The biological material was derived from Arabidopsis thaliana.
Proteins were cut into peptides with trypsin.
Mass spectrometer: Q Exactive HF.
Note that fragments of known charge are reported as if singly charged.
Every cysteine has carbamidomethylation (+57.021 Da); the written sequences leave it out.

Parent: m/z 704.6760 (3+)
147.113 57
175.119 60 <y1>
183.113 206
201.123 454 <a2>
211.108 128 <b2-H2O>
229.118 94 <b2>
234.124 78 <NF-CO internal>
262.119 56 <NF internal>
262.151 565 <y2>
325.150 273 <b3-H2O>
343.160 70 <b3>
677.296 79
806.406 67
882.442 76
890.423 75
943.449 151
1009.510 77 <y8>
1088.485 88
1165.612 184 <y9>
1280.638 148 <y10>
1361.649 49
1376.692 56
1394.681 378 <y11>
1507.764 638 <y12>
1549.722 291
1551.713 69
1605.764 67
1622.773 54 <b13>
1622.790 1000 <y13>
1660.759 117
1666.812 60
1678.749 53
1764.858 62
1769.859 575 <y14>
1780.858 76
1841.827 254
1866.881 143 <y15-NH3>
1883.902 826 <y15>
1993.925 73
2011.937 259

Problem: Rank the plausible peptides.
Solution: EVNFDLNDRPQFFIDSR, probability 0.99

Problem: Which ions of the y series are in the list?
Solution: y1, y2, y8, y9, y10, y11, y12, y13, y14 and y15.

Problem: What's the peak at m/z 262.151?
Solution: The ion y2 gives the peak at m/z 262.151; it corresponds to the last 2 residues (SR), charge 1+.

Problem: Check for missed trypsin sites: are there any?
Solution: There are none.